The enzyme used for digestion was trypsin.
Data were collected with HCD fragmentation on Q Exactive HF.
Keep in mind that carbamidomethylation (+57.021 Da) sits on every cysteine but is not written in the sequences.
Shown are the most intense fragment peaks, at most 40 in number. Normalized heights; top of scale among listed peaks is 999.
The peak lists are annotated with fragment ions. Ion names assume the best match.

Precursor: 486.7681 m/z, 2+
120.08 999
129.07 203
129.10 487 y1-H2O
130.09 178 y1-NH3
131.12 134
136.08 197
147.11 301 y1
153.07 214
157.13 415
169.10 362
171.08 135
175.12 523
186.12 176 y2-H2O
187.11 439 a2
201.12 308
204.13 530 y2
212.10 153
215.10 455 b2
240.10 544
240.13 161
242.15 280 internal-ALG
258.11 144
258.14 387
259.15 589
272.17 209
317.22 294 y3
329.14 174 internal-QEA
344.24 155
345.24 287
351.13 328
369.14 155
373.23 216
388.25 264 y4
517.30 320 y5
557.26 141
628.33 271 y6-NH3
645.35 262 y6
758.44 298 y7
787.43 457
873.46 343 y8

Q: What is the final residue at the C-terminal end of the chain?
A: It is lysine (K).

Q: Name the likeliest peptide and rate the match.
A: VDLQEALGK, secure, 99%

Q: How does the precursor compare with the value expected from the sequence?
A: The mass error is -7.3 ppm, as the calculated m/z is 486.7717.